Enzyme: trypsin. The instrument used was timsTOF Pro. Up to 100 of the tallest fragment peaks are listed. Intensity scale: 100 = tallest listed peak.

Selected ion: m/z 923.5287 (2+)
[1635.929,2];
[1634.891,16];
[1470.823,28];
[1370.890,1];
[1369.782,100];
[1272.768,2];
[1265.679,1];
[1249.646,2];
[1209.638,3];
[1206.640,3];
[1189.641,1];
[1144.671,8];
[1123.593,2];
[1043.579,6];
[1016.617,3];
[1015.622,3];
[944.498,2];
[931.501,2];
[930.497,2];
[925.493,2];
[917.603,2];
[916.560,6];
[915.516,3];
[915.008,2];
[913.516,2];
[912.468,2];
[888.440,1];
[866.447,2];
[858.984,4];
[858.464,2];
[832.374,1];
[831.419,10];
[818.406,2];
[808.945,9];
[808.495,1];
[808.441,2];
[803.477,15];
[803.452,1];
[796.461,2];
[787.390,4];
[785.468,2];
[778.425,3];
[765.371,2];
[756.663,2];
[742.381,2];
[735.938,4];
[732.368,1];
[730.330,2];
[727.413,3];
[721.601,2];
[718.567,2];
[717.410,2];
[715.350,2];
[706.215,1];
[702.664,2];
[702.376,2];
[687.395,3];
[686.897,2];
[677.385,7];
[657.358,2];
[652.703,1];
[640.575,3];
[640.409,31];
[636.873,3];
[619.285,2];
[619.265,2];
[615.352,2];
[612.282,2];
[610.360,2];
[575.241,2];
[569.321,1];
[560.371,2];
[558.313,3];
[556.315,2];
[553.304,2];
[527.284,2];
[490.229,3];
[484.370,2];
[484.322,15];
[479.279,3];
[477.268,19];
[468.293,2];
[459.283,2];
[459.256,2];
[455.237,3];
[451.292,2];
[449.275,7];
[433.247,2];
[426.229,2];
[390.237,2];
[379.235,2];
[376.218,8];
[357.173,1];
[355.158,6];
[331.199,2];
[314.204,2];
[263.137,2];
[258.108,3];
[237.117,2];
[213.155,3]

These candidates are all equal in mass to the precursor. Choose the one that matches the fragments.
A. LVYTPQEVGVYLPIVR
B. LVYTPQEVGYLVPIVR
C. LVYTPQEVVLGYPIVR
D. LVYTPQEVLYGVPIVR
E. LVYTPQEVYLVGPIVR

Final answer: D, LVYTPQEVLYGVPIVR.

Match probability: 99%
Fragment annotation:
1369.782,y12
640.409,y6
1470.823,y13
477.268,b4
803.477,y7
484.322,y4
831.419,b7
808.945,y14-NH3++
376.218,b3
1144.671,y10
449.275,a4
355.158,int(PQE)
1043.579,b9
916.560,y8
1206.640,b10
727.413,y13-NH3++
915.516,precursor-NH3++ iso1
1015.622,y9
1016.617,y9 iso1
258.108,int(QE)
636.873,y11++
490.229,int(YTPQ)
808.441,y14-H2O++
931.501,b8 iso1
702.376,b6
459.256,b4-H2O
858.464,y15-NH3++
930.497,b8
556.315,b5-H2O
912.468,b8-H2O
915.008,precursor-NH3++
263.137,int(VY)
357.173,int(QEV)